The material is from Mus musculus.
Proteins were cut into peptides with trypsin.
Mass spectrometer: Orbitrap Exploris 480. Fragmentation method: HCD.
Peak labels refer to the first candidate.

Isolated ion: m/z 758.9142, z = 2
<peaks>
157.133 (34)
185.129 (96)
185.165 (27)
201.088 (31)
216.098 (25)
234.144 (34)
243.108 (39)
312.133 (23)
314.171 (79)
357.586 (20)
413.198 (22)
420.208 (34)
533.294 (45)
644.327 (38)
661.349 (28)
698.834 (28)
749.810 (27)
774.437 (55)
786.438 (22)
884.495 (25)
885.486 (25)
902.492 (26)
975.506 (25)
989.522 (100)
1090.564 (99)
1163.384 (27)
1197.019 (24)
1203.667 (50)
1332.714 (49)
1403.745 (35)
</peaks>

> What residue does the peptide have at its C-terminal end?
K = lysine.

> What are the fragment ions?
234.14 y2 | 420.21 y4 | 533.29 y5 | 661.35 y6 | 774.44 y7 | 902.49 y8 | 989.52 y9 | 1090.56 y10 | 1203.67 y11 | 1332.71 y12 | 1403.75 y13 | 185.13 b2 | 314.17 b3 | 644.33 y6-17 | 884.50 y8-18 | 157.13 a2 | 201.09 internal AE | 216.10 internal SQ

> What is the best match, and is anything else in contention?
  IAELTSQLQLADSK (prob. 99%)

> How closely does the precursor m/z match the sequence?
From the calculated m/z, 758.9145, an error of -0.4 ppm follows.

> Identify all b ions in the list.
b2 and b3.

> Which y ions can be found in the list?
y2, y4, y5, y6, y7, y8, y9, y10, y11, y12 and y13.